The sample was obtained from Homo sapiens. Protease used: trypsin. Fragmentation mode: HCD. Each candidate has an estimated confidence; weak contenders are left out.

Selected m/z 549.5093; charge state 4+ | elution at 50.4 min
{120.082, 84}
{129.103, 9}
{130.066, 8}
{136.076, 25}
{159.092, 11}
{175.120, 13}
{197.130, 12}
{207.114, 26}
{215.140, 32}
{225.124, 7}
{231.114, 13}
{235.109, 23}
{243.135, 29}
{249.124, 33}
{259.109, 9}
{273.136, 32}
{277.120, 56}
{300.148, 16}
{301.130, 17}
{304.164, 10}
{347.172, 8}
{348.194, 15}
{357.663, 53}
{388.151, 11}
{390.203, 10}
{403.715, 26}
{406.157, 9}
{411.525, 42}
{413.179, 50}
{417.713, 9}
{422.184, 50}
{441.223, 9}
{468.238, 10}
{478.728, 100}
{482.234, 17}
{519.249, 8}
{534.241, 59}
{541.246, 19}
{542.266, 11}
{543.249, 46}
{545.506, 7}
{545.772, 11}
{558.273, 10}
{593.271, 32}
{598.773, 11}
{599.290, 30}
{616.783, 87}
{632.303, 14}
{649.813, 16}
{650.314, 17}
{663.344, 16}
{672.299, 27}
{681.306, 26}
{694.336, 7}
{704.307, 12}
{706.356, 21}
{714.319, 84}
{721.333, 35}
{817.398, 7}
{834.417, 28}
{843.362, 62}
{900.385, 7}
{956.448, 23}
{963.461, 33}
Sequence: NWKEYLEFEIEN[+0.9840]GTHER (near certain, 99%)
PTMs: deamidation on N12
Theoretical neutral mass: 2193.9967 Da
Organism: Homo sapiens
Explained peaks: 175.12 -> y1 | 304.16 -> y2 | 441.22 -> y3 | 542.27 -> y4 | 599.29 -> y5 | 300.15 -> y5(2+) | 714.32 -> y6 | 357.66 -> y6(2+) | 843.36 -> y7 | 422.18 -> y7(2+) | 956.45 -> y8 | 478.73 -> y8(2+) | 543.25 -> y9(2+) | 616.78 -> y10(2+) | 411.53 -> y10(3+) | 681.31 -> y11(2+) | 632.30 -> y15(3+) | 301.13 -> b2 | 558.27 -> b4 | 721.33 -> b5 | 834.42 -> b6 | 417.71 -> b6(2+) | 963.46 -> b7 | 482.23 -> b7(2+) | 413.18 -> y7-18(2+) | 534.24 -> y9-18(2+) | 672.30 -> y11-18(2+) | 541.25 -> b4-17 | 704.31 -> b5-17 | 817.40 -> b6-17 | 273.14 -> a2 | 215.14 -> internal LE-28 | 225.12 -> internal LE-18 | 243.14 -> internal LE | 249.12 -> internal EF-28 | 259.11 -> internal EF-18 | 277.12 -> internal EF | 390.20 -> internal LEF | 519.25 -> internal LEFE | 120.08 -> Imm-F | 136.08 -> Imm-Y | 159.09 -> Imm-W